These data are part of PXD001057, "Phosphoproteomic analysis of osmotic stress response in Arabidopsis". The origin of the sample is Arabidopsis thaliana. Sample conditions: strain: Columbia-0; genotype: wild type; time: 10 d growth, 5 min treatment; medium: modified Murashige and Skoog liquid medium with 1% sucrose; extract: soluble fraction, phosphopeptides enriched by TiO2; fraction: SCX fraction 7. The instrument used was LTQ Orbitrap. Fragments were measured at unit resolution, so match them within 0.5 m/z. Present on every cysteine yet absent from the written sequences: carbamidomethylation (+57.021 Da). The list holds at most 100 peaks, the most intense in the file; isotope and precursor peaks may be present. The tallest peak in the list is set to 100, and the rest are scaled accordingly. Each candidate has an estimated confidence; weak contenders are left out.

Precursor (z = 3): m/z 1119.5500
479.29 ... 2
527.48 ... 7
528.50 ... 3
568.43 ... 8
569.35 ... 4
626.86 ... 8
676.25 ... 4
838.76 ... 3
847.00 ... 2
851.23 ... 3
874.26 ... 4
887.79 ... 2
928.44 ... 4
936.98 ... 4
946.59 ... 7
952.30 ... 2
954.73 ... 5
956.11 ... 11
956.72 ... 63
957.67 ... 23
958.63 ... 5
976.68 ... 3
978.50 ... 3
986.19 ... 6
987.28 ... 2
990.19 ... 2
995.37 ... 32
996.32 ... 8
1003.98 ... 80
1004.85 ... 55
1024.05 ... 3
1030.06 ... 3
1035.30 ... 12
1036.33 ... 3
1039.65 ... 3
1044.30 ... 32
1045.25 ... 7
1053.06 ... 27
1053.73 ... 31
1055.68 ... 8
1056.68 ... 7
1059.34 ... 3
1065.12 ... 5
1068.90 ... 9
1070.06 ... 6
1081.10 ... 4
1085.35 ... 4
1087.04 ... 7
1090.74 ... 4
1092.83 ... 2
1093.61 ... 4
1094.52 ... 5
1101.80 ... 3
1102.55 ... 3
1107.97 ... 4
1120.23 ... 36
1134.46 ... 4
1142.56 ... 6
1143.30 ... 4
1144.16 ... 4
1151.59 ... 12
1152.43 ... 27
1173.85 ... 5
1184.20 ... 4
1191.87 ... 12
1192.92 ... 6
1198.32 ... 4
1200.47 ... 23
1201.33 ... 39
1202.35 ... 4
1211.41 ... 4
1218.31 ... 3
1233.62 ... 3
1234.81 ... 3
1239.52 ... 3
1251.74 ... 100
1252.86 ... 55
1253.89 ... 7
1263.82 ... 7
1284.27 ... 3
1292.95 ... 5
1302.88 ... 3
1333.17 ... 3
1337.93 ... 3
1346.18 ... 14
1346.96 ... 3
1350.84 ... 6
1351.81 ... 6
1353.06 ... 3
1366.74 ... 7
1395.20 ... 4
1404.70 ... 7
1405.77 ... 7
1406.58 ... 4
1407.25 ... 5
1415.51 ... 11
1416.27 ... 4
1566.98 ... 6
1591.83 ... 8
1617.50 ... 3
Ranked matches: not identified
Observed mass: 3355.628 Da